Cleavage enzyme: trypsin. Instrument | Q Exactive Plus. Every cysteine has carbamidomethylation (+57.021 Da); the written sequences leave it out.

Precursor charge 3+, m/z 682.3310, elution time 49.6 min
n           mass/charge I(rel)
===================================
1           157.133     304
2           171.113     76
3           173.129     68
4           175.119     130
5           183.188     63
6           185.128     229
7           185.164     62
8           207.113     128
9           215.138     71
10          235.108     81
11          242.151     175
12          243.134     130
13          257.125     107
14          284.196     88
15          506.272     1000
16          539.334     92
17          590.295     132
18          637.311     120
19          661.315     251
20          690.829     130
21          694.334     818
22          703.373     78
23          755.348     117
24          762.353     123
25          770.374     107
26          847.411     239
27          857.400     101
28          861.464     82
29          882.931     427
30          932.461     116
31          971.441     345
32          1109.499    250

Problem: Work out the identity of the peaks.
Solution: 506.272 (y4), 694.334 (y6), 971.441 (y8), 590.295 (b6), 175.119 (y1), 243.134 (int IE), 207.113 (a2), 637.311 (y5), 932.461 (y17-18(2+)), 257.125 (int AGQ), 857.400 (y7), 284.196 (int AVI), 235.108 (b2), 703.373 (b7), 171.113 (int AV), 215.138 (int IE-28)

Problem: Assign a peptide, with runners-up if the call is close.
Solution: YAGQAVIELENYGMPFSR (0.99)

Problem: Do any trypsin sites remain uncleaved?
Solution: No missed cleavages.